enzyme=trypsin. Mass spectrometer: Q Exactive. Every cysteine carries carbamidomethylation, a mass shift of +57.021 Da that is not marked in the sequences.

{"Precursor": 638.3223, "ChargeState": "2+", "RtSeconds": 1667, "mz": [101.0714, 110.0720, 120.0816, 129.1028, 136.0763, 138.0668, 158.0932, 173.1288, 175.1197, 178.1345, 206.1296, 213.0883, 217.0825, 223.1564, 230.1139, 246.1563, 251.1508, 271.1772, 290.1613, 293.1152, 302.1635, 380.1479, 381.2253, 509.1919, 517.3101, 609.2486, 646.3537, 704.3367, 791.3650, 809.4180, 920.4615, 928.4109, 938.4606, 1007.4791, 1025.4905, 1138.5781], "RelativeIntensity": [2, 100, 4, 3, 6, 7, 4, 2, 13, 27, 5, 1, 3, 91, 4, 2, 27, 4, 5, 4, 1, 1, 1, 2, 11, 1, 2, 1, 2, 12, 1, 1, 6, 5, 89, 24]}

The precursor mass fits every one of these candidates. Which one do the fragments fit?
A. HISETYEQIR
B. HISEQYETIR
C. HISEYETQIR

Select C (HISEYETQIR). The number of matched b and y ions is 6 for A, 6 for B and 8 for C.

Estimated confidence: 0.99
Matched peaks: 175.1197 (y1), 517.3101 (y4), 646.3537 (y5), 809.4180 (y6), 938.4606 (y7), 1025.4905 (y8), 1138.5781 (y9), 251.1508 (b2), 158.0932 (y1-NH3), 271.1772 (y2-NH3), 1007.4791 (y8-H2O), 223.1564 (a2), 217.0825 (int(SE)), 230.1139 (int(TQ)), 293.1152 (int(EY)), 380.1479 (int(SEY)), 509.1919 (int(SEYE)), 101.0714 (Q immonium), 110.0720 (H immonium), 136.0763 (Y immonium)